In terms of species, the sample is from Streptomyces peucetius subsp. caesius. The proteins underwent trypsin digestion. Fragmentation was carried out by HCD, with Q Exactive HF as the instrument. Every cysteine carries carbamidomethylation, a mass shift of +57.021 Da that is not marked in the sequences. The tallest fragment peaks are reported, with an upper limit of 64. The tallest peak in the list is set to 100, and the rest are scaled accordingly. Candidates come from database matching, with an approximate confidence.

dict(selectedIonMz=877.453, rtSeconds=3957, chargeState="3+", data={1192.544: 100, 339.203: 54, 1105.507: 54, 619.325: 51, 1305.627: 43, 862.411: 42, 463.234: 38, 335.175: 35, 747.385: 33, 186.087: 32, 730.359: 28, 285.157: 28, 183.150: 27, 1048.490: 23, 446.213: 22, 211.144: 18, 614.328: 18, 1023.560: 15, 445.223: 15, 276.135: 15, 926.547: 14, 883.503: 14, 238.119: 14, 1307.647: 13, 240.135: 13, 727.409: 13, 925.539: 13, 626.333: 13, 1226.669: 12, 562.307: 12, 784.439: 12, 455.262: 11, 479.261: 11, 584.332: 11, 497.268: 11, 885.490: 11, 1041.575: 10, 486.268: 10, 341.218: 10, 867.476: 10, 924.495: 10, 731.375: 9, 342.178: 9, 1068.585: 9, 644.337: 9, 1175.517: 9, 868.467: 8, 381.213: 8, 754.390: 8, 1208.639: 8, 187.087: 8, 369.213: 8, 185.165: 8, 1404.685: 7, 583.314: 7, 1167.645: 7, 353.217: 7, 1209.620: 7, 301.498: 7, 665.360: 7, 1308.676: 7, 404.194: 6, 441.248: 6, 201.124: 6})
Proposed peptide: GTPLQFQLGVGQVISGWDQGVQGMK
Conf.: 0.99
Mods: none
Monoisotopic mass: 2629.3323 Da
Explained intensity: 82%
Neutral mass: 2629.337 Da
Ions assigned:
ion	m/z
internal PL-CO	183.150
internal GQ	186.087
internal IS	201.124
internal PL	211.144
b_3-H2O+	238.119
internal QF	276.135
internal VGQ	285.157
y_3+	335.175
internal PLQ	339.203
a_4+	341.218
internal GVGQ	342.178
b_4+	369.213
internal QFQ	404.194
y_4-H2O+	445.223
y_4-NH3+	446.213
y_4+	463.234
b_5-H2O+	479.261
internal PLQF	486.268
b_5+	497.268
y_5+	562.307
internal PLQFQ	614.328
y_6+	619.325
b_6-H2O+	626.333
b_6+	644.337
y_7-NH3+	730.359
y_7+	747.385
b_7-H2O+	754.390
y_8+	862.411
b_8-H2O+	867.476
b_8-NH3+	868.467
b_8+	885.490
b_9-H2O+	924.495
b_10-H2O+	1023.560
b_10+	1041.575
y_9+	1048.490
y_10+	1105.507
y_11-NH3+	1175.517
y_11+	1192.544
b_12-H2O+	1208.639
b_12-NH3+	1209.620
b_12+	1226.669
y_12+	1305.627
y_13+	1404.685